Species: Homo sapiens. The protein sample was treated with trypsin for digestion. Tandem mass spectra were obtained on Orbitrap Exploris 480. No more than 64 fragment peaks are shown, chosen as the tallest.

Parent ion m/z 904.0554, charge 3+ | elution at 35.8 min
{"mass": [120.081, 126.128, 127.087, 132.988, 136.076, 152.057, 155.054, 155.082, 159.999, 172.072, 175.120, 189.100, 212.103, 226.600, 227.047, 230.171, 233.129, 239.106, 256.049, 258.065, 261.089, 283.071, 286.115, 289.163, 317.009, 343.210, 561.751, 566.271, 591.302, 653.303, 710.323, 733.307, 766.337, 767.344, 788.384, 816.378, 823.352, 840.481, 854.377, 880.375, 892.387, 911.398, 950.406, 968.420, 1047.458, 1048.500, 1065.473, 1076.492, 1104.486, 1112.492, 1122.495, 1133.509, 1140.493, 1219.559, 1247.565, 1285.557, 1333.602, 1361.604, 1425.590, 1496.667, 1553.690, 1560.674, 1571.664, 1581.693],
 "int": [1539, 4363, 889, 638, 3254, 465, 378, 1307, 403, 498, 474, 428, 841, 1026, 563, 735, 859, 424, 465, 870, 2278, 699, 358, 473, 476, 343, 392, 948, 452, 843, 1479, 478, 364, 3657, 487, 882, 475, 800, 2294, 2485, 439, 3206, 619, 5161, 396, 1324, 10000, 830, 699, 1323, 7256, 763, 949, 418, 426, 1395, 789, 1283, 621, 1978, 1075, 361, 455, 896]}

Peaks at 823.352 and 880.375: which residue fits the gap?
The gap amounts to 57.023; the matching residue is glycine (G) at residue mass 57.021.

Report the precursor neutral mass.
2709.144 Da, the result of (m/z minus 1.00728) times 3.

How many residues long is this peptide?
Number of residues: 30.

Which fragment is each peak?
y(1) +R at 175.120, y(3) +GG at 289.163, y(6) +GGY at 566.271, y(7) +S at 653.303, y(8) +G at 710.323, y(9) +G at 767.344, y(10) +S at 854.377, y(11) +G at 911.398, y(12) +G at 968.420, y(13) +P at 1065.473, y(14) +G at 1122.495, y(14)++ at 561.751, y(15) +Y at 1285.557, b(7) at 766.337, b(8) +G at 823.352, b(9) +G at 880.375, b(11) +PY at 1140.493, b(15) at 1425.590, y(12)-H2O at 950.406, y(13)-H2O at 1047.458, y(14)-H2O at 1104.486, b(9)-CH4SO at 816.378, b(11)-CH4SO at 1076.492, b(12)-CH4SO at 1133.509, b(14)-CH4SO at 1247.565, b(15)-CH4SO at 1361.604, b(17)-CH4SO at 1581.693, a(11) at 1112.492, GP-CO internal at 127.087, GP internal at 155.082, GN internal at 172.072, GGP internal at 212.103, GGGN internal at 286.115, immonium F at 120.081, immonium Y at 136.076

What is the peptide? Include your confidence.
FGGSRNM(ox)GGPYGGGNYGPGGSGGSGGYGGR 0.99

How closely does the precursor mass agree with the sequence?
Compared with the calculated m/z (904.0531), the error amounts to +2.5 ppm.

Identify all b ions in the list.
b7, b8, b9, b11 and b15.

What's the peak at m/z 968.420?
That peak, m/z 968.420, is y(12): the last 12 residues (GGSGGSGGYGGR), charge 1+.